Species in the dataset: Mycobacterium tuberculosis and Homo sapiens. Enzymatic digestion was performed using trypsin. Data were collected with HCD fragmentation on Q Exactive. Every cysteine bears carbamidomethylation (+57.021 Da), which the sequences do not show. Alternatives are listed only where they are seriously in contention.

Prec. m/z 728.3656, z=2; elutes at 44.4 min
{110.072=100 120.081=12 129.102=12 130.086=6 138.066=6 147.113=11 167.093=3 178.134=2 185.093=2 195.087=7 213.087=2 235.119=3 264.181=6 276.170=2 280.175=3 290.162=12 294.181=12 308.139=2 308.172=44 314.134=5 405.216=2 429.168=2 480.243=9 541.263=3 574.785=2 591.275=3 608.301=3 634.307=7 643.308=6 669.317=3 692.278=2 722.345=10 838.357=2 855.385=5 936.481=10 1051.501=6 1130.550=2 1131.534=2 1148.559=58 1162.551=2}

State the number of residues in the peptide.
A total of 13 residues.

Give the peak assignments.
ion	m/z
y1	147.113
y2	294.181
y4	480.243
y5	608.301
y6	722.345
y8	936.481
y9	1051.501
y10	1148.559
y10++	574.785
y11++	643.308
b3	308.172
b11	1162.551
y1-H2O	129.102
y1-NH3	130.086
y2-H2O	276.170
y3-H2O	405.216
y5-NH3	591.275
y10-H2O	1130.550
y10-NH3	1131.534
y11-H2O++	634.307
b3-H2O	290.162
a3	280.175
internal GH-CO	167.093
internal PD-CO	185.093
internal GH	195.087
internal PD	213.087
internal HP	235.119
internal PDT	314.134
internal PDTLN	541.263
internal PDTLNQ	669.317
immonium H	110.072
immonium F	120.081

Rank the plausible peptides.
* LGHPDTLNQGEFK [secure, 99%]

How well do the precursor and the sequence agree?
With a calculated m/z of 728.3650, the error comes to +0.9 ppm.

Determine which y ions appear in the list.
y1, y2, y4, y5, y6, y8, y9, y10 and y11.

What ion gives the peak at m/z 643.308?
Identity of m/z 643.308: y11++ - the last 11 residues (HPDTLNQGEFK), charge 2+.